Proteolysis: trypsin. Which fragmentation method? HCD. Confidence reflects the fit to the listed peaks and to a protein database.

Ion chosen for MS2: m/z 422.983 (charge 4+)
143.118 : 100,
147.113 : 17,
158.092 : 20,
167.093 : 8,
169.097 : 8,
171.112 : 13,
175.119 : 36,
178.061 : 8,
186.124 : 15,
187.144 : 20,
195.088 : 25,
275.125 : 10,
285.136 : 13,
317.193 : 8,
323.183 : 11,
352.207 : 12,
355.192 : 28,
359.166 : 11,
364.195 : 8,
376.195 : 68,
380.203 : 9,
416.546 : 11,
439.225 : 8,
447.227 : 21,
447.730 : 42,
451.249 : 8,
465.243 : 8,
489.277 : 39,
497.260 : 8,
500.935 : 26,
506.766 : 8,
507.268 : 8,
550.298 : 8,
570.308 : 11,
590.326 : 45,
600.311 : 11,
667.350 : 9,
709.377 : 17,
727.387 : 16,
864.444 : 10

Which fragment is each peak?
y1 175.119, y4 376.195, y5 489.277, y6 590.326, y7 727.387, y7^2+ 364.195, y8 864.444, y10^2+ 570.308, y12^2+ 667.350, b2 171.112, b10^2+ 550.298, y1-NH3 158.092, y4-NH3 359.166, y7-H2O 709.377, y7-H2O^2+ 355.192, y9-H2O^2+ 497.260, a2 143.118, int GH-CO 167.093, int GK 186.124, int GH 195.088, int HH 275.125, int FH 285.136, int KGH 323.183, int GKGH 380.203

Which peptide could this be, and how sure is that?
{"GLGKGHKFHHTIGGSR": 0.99}